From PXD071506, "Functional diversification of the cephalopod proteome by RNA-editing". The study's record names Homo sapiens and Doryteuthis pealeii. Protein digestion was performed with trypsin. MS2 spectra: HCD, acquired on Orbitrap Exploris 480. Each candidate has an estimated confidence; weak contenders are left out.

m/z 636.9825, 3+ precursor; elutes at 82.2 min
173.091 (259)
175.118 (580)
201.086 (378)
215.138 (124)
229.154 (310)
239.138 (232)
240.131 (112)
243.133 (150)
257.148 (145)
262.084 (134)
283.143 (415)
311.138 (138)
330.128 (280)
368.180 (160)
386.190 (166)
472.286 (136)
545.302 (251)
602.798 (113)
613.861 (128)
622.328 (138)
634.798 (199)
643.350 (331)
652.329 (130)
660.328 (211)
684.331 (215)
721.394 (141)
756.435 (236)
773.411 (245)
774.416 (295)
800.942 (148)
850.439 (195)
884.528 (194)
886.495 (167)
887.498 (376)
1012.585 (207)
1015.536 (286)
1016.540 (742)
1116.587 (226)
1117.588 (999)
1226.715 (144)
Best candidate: AEELVVGDM(ox)VEVKFGDR, 99%
Chemical formula: C82H133N21O29S | Mass error: -2.2 ppm | Bonds covered: 8 of 16 | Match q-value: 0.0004 | Protein match: Sodium/potassium-transporting ATPase subunit alpha (A4LAB2) | Residues: 187-203 | Precursor neutral mass: 1907.926 Da | Order not fixed by the main ion series: A1-E2, L4-V5, G7-V10, K13-D16
Interpreted peaks:
- y1, 175.118
- b2, 201.086
- b3, 330.128
- a2, 173.091
- y12(2+), 684.331
- y11(2+), 634.798
- y7, 850.439
- y6, 721.394
- y5, 622.328
- y12-CH4SO(2+), 652.329
- y11-CH4SO(2+), 602.798